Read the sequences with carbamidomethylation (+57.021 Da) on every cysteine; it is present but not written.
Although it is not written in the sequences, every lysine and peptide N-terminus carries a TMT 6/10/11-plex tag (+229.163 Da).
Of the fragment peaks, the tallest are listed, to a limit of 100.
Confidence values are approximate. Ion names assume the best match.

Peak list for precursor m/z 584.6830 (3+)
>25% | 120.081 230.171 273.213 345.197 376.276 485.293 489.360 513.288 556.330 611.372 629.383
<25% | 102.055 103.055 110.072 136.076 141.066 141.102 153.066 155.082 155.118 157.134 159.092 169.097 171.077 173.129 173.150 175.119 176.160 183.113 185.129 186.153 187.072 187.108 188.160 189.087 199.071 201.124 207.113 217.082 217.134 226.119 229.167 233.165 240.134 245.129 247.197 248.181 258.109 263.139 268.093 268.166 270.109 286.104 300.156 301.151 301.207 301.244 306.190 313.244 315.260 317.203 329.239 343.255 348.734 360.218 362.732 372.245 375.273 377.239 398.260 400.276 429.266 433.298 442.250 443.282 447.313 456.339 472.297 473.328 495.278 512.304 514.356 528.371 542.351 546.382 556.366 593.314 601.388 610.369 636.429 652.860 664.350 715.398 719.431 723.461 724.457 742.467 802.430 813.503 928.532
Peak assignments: 230.171 is tag ion, 376.276 is y1, 120.081 is imm F, 489.360 is y2, 629.383 is b5, 611.372 is b5-H2O, 273.213 is a1, 429.266 is b3, 542.351 is b4, 636.429 is y3, 301.207 is b1, 372.245 is b2, 742.467 is b6, 724.457 is b6-H2O, 514.356 is a4, 813.503 is b7, 723.461 is y4, 601.388 is a5, 928.532 is b8, 300.156 is int. LAD
Proposed sequence: AAGLSLADTSFLK
Confidence: confident, 99%
Formula: C74[13C]8H136N16[15N]2O23
Calculated mass: 1751.0235 Da
Precursor mass error: +2.1 ppm
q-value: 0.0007

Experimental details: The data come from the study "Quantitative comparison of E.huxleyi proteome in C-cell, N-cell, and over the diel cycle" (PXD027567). This sample is of Emiliania huxleyi origin. Digestion of the proteins employed trypsin. Fragmentation: HCD; instrument: Q Exactive HF.